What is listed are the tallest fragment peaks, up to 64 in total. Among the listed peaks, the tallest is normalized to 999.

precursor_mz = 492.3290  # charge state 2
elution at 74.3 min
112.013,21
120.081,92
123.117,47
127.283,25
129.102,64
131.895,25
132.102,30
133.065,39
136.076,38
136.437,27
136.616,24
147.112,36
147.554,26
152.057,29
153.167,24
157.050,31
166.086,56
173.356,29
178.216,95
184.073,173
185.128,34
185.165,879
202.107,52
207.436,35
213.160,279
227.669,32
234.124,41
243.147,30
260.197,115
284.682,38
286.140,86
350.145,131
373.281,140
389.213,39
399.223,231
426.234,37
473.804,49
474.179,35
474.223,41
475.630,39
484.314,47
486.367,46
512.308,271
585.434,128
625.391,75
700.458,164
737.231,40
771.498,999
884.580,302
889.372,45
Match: VLADVILLK
Conf.: near certain, 99%
Modifications: none | Molecular formula: C47H86N10O12 | Calculated monoisotopic mass: 982.6427 Da | Precursor mass error: +0.8 ppm | Bond coverage: 8 of 8 | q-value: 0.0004 | Taxon: Homo sapiens
Ion assignments:
112.013,21 unknown
120.081,92 unknown
123.117,47 unknown
127.283,25 unknown
129.102,64 y1-H2O+
131.895,25 unknown
132.102,30 unknown
133.065,39 unknown
136.076,38 unknown
136.437,27 unknown
136.616,24 unknown
147.112,36 y1+
147.554,26 unknown
152.057,29 unknown
153.167,24 unknown
157.050,31 unknown
166.086,56 unknown
173.356,29 unknown
178.216,95 unknown
184.073,173 unknown
185.128,34 internal LA
185.165,879 a2+
202.107,52 unknown
207.436,35 unknown
213.160,279 b2+
227.669,32 unknown
234.124,41 unknown
243.147,30 unknown
260.197,115 y2+
284.682,38 unknown
286.140,86 internal ADV
350.145,131 unknown
373.281,140 y3+
389.213,39 unknown
399.223,231 b4+
426.234,37 unknown
473.804,49 unknown
474.179,35 unknown
474.223,41 unknown
475.630,39 unknown
484.314,47 unknown
486.367,46 y4+
512.308,271 unknown
585.434,128 y5+
625.391,75 unknown
700.458,164 y6+
737.231,40 unknown
771.498,999 y7+
884.580,302 y8+
889.372,45 unknown

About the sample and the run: Sample organism: Homo sapiens. Sample conditions: extract: HLA-I bound peptides (immunoprecipitation). No protease was added before measurement. Spectra were acquired by HCD fragmentation; the instrument was Orbitrap Fusion Lumos.